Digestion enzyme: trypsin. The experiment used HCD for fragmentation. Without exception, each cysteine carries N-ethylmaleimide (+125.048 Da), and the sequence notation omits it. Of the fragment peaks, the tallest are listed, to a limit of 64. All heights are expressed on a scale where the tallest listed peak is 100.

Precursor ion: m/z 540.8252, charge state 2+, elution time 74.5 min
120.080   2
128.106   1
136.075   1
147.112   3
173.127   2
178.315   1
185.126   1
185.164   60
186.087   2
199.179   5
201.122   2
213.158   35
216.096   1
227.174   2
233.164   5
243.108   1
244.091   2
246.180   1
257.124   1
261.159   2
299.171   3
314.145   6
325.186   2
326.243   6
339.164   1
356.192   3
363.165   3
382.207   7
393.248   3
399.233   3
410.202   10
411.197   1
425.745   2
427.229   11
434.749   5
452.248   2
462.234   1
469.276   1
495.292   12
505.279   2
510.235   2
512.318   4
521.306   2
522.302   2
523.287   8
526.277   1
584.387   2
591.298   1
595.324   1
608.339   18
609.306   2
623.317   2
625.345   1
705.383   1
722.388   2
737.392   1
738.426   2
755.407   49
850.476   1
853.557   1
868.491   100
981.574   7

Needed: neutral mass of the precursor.
The expression (m/z − 1.00728) × 2 evaluates to 1079.636 Da.

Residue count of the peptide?
9 residues.

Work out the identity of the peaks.
120.080 immonium F, 147.112 y(1)+, 185.164 a(2)+, 199.179 internal II-CO, 213.158 b(2)+, 216.096 internal SQ, 227.174 internal II, 246.180 y(2)+, 261.159 y(4)++, 326.243 b(3)+, 363.165 internal FSQ, 393.248 y(3)+, 425.745 y(7)-H2O++, 434.749 y(7)++, 462.234 internal SQFV, 510.235 internal FSQF, 521.306 y(4)+, 608.339 y(5)+, 737.392 y(6)-H2O+, 755.407 y(6)+, 850.476 y(7)-H2O+, 868.491 y(7)+, 981.574 y(8)+

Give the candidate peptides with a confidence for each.
1) VIIFSQFVK: 99%

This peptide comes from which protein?
RHTO0S16e01838g1_1 (RHTO0S_16e01838g, A0A061BJP3, Rhodotorula toruloides), residues 626 to 634; number of other genes with the same peptide: 1.

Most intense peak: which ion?
The peak at m/z 868.491 is assigned to y(7)+, which represents the last 7 residues (IFSQFVK), charge 1+.

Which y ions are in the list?
y1, y2, y3, y4, y5, y6, y7 and y8.

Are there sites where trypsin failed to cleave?
None present.